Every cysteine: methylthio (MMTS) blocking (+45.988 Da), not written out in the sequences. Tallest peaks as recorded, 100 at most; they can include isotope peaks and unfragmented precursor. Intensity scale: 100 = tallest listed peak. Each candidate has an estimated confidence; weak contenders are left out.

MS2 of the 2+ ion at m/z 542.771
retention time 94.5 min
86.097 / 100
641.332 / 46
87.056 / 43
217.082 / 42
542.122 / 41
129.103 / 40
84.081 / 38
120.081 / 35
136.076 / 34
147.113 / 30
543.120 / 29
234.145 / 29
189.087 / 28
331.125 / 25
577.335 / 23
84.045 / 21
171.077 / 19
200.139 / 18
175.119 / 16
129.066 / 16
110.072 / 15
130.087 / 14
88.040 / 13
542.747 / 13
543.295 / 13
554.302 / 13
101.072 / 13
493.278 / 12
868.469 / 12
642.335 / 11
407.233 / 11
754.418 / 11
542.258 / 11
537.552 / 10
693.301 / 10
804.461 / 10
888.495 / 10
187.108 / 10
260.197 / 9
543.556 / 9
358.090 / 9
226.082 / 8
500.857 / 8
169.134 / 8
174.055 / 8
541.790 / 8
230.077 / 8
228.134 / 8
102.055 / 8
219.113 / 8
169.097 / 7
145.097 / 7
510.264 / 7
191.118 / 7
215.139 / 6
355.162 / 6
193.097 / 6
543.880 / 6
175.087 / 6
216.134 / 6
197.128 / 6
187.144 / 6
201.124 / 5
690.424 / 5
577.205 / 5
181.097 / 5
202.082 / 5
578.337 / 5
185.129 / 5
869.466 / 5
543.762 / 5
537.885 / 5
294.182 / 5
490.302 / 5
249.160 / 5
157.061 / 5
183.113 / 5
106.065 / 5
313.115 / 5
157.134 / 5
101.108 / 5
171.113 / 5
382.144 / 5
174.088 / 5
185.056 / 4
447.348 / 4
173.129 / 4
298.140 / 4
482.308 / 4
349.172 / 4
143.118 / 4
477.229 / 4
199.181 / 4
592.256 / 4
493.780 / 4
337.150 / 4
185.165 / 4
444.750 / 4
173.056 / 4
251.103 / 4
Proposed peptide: TDNISFM(+15.99)LK, 99%
Chemical formula: C47H77N11O16S
Bond coverage: 7 of 8
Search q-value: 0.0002
Taxon: Homo sapiens
Neutral mass: 1083.527 Da
Residues whose order the peaks leave open: T1-D2
Explained peaks: 147.113: y1; 260.197: y2; 407.233: y3; 554.302: y4; 641.332: y5; 754.418: y6; 868.469: y7; 217.082: b2; 331.125: b3; 129.103: y1-H2O; 130.087: y1-NH3; 490.302: y4-CH4SO; 577.335: y5-CH4SO; 690.424: y6-CH4SO; 804.461: y7-CH4SO; 313.115: b3-H2O; 189.087: a2; 382.144: internal SFM(+15.99); 84.081: imm K-NH3; 86.097: imm L/I; 87.056: imm N; 88.040: imm D; 101.108: imm K; 120.081: imm F; 578.337: y5-CH4SO 13C; 642.335: y5 13C; 869.466: y7 13C

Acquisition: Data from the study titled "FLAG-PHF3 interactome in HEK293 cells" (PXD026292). The sample originates from Homo sapiens. Sample conditions: strain: HEK293T; material: cells (anti-FLAG immunoprecipitate); treatment: empty vector control; time: 48 h after transfection; extract: glycine eluate, trypsin digest. The peptides result from digestion with trypsin. Instrument = Q Exactive; fragmentation = HCD.